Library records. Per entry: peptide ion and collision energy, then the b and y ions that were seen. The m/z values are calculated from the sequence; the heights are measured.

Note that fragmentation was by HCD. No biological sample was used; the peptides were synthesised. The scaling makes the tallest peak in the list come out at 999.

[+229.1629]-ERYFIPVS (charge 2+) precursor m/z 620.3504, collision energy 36
106.05 20 y(1)
205.12 50 y(2)
302.17 390 y(3)
359.21 30 b(1)
413.23 430 b(4)++
469.77 450 b(5)++
515.31 60 b(2)
518.29 999 b(6)++
567.83 370 b(7)++
825.45 190 b(4)
881.49 30 y(7)
938.53 300 b(5)

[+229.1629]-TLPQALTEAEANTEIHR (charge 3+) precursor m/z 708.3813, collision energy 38
175.12 490 y(1)
312.18 140 y(2)
331.22 130 b(1)
425.26 180 y(3)
444.30 999 b(2)
554.30 100 y(4)
655.35 100 y(5)
669.41 719 b(4)
740.45 869 b(5)
769.40 230 y(6)
840.43 410 y(7)
853.53 180 b(6)
969.47 270 y(8)
1040.51 350 y(9)
1169.55 160 y(10)
1270.60 160 y(11)

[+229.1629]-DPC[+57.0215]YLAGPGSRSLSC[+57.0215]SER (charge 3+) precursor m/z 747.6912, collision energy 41
175.12 649 y(1)
304.16 50 y(2)
345.20 999 b(1)
391.19 50 y(3)
442.25 70 b(2)
497.74 30 y(8)++
551.22 50 y(4)
602.28 490 b(3)
618.29 50 y(11)++
638.26 160 y(5)
646.80 100 y(12)++
682.32 80 y(13)++
702.35 20 b(11)++
738.86 80 y(14)++
751.34 70 y(6)
765.34 470 b(4)
820.40 90 y(15)++
838.37 190 y(7)
878.43 180 b(5)
900.41 50 y(16)++
925.94 30 b(15)++
948.94 919 y(17)++
1006.49 80 b(7)
1033.98 30 b(17)++

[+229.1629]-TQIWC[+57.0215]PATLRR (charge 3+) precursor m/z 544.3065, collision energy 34
175.12 619 y(1)
222.66 10 y(3)++
273.18 40 y(4)++
308.70 20 y(5)++
331.22 90 y(2)
357.22 450 y(6)++
437.24 150 y(7)++
444.30 40 y(3)
459.28 440 b(2)
530.28 100 y(8)++
545.35 120 y(4)
572.36 999 b(3)
586.82 40 y(9)++
616.39 90 y(5)
650.85 50 y(10)++
713.44 420 y(6)
728.90 180 b(10)++
758.44 320 b(4)
873.47 60 y(7)
918.47 130 b(5)
1059.55 30 y(8)

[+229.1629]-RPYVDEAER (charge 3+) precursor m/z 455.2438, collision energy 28
175.12 559 y(1)
193.64 140 b(1)++
304.16 50 y(2)
323.70 30 b(3)++
373.23 40 b(4)++
375.20 220 y(3)
386.27 50 b(1)
430.75 999 b(5)++
489.73 40 y(8)++
495.27 370 b(6)++
504.24 509 y(4)
530.78 430 b(7)++
595.31 949 b(8)++
619.27 470 y(5)
718.34 130 y(6)
978.45 70 y(8)

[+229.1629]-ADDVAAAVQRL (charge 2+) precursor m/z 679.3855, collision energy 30
288.20 60 y(2)
301.21 160 b(1)
416.23 400 b(2)
515.33 60 y(4)
531.26 999 b(3)
586.37 70 y(5)
613.84 599 b(10)++
630.33 180 b(4)
657.40 120 y(6)
701.37 250 b(5)
728.44 200 y(7)
772.40 270 b(6)
827.51 969 y(8)
843.44 509 b(7)
942.54 769 y(9)
1057.56 170 y(10)
1070.57 90 b(9)

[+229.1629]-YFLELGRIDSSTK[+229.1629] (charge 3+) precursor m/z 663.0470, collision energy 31
376.28 143 y(1)
393.23 214 b(1)
477.32 119 y(2)
540.30 119 b(2)
546.81 48 y(8)++
554.82 262 b(7)++
564.36 166 y(3)
603.36 571 y(9)++
611.36 48 b(8)++
651.39 809 y(4)
653.39 214 b(3)
667.88 71 y(10)++
668.88 999 b(9)++
712.39 48 b(10)++
724.42 95 y(11)++
766.41 214 y(5)
782.43 404 b(4)
797.95 262 y(12)++
879.50 428 y(6)
895.51 119 b(5)
952.53 48 b(6)

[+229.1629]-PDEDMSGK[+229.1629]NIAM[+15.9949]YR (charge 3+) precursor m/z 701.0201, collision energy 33
175.12 500 y(1)
338.18 159 y(2)
442.25 704 b(2)
556.25 45 y(4)
570.82 34 y(7)++
571.29 125 b(3)
599.33 45 y(8)++
642.85 57 y(9)++
659.84 227 b(8)++
669.34 102 y(5)
686.32 999 b(4)
708.37 624 y(10)++
716.86 431 b(9)++
765.88 68 y(11)++
773.40 295 b(10)++
783.38 23 y(6)
808.92 420 b(11)++
817.36 68 b(5)
830.41 204 y(12)++
882.44 114 b(12)++
963.97 114 b(13)++

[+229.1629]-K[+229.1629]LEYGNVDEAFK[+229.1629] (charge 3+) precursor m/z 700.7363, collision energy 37
262.18 20 y(2)++
294.22 150 b(1)++
350.76 110 b(2)++
376.28 480 y(1)
415.28 669 b(3)++
496.81 190 b(4)++
523.34 470 y(2)
525.32 340 b(5)++
582.34 999 b(6)++
587.43 120 b(1)
594.38 400 y(3)
631.88 200 b(7)++
689.39 779 b(8)++
700.51 30 b(2)
723.42 340 y(4)
753.91 290 b(9)++
789.43 130 b(10)++
829.55 100 b(3)
838.45 370 y(5)
862.97 20 b(11)++
937.52 70 y(6)
992.62 30 b(4)
1049.64 40 b(5)
1051.56 30 y(7)
1108.58 70 y(8)
1163.68 90 b(6)
1262.75 10 b(7)
1271.65 50 y(9)
1377.78 50 b(8)
1400.69 20 y(10)
1506.82 20 b(9)
1513.77 20 y(11)
1577.86 20 b(10)

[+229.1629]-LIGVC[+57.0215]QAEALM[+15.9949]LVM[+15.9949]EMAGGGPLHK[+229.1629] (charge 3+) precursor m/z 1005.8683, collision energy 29
343.25 446 b(1)
362.24 89 y(4)++
376.28 803 y(1)
390.75 107 y(5)++
419.26 125 y(6)++
447.77 214 y(7)++
456.34 375 b(2)
513.33 357 y(2)
548.81 196 y(9)++
612.43 285 b(4)
613.33 107 y(10)++
686.85 143 y(11)++
723.47 303 y(4)
736.38 89 y(12)++
772.46 303 b(5)
780.49 357 y(5)
792.93 107 y(13)++
837.51 285 y(6)
894.54 999 y(7)
900.52 321 b(6)
922.99 107 y(15)++
965.57 820 y(8)
971.55 232 b(7)
1096.61 500 y(9)
1100.60 482 b(8)
1171.63 571 b(9)
1225.66 339 y(10)
1280.63 143 y(22)++
1284.72 518 b(10)
1320.66 125 b(23)++
1372.69 392 y(11)
1431.75 624 b(11)
1471.76 303 y(12)
1643.91 143 b(13)

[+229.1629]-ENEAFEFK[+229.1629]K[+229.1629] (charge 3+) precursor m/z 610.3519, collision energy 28
359.21 450 b(1)
376.28 390 y(1)
440.80 999 y(3)++
473.26 120 b(2)
505.33 190 y(4)++
578.86 300 y(5)++
602.30 480 b(3)
614.38 440 y(6)++
673.34 370 b(4)
678.90 150 y(7)++
727.39 320 b(8)++
735.92 410 y(8)++
820.40 140 b(5)
949.45 350 b(6)

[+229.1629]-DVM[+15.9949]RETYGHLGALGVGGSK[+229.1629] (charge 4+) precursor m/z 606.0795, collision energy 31
232.16 10 y(2)++
338.71 20 y(5)++
345.20 20 b(1)
376.28 160 y(1)
423.77 20 y(7)++
445.55 130 b(9)+++
463.31 90 y(2)
483.24 50 b(10)+++
502.25 539 b(11)+++
520.33 240 y(3)
525.93 679 b(12)+++
544.34 10 y(10)++
563.63 150 b(13)+++
570.78 10 b(7)++
577.35 999 y(4)
582.63 719 b(14)+++
599.29 80 b(8)++
615.66 80 b(15)+++
634.66 70 b(16)+++
653.67 20 b(17)+++
667.82 260 b(9)++
676.42 120 y(5)
724.36 50 b(10)++
733.44 380 y(6)
752.87 70 b(11)++
788.39 170 b(12)++
844.93 60 b(13)++
846.52 60 y(7)
873.45 190 b(14)++
917.56 20 y(8)
922.98 20 b(15)++
974.58 30 y(9)